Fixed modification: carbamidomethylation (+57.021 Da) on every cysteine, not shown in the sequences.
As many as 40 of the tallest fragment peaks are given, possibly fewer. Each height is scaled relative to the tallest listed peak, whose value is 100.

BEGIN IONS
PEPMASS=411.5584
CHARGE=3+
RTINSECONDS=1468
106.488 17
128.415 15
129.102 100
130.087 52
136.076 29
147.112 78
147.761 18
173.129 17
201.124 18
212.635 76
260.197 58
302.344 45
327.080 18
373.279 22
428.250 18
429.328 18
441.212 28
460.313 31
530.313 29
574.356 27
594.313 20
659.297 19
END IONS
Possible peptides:
#1 KNTNSNNSILK (near certain)
PTMs: none | Calculated monoisotopic mass: 1231.6521 Da | Bonds covered: 5 of 10 | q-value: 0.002 | Taxon: Saccharomyces cerevisiae | Order not shown by the fragments: K1-N6
Fragment matches: 147.11 y1+; 260.20 y2+; 373.28 y3+; 460.31 y4+; 574.36 y5+; 129.10 y1-H2O+; 130.09 y1-NH3+; 441.21 b4-NH3+; 428.25 internal NSIL

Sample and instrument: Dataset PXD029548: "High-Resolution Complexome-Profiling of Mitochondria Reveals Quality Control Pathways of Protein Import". Sample origin: Saccharomyces cerevisiae. Protease used: trypsin. The data come from Orbitrap Exploris 480.